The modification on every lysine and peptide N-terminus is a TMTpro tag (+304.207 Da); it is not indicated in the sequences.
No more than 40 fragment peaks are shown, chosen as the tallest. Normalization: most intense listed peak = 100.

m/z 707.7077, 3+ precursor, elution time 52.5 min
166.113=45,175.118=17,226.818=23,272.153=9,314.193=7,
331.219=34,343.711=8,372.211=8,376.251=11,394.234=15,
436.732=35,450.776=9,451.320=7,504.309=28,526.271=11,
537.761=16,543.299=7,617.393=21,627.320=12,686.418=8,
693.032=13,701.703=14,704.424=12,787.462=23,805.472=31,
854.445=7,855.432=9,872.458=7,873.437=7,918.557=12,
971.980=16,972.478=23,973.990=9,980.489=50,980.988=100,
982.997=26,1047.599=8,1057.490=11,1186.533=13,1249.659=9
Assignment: AQLSTIESDEVTPDRR, probability 0.99
PTMs: only the fixed ones | Monoisotopic mass: 2120.1034 Da | Bonds covered: 12 of 15 | Order taken from the database: S8-D9, V11-T12, P13-D14
Peaks accounted for:
166.113 → y2++
175.118 → y1
272.153 → y4++
314.193 → y2-NH3
331.219 → y2
372.211 → y6++
376.251 → b1
436.732 → y7++
504.309 → b2
526.271 → y4-NH3
537.761 → y9++
543.299 → y4
617.393 → b3
627.320 → y5-NH3
686.418 → b4-H2O
701.703 → p-H2O+++
704.424 → b4
787.462 → b5-H2O
805.472 → b5
854.445 → y7-H2O
855.432 → y7-NH3
872.458 → y7
873.437 → y15++
918.557 → b6
1047.599 → b7
1057.490 → y9-NH3
1186.533 → y10-NH3
1249.659 → b9

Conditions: Proteins were proteolysed with trypsin. Instrument used: Orbitrap Fusion Lumos.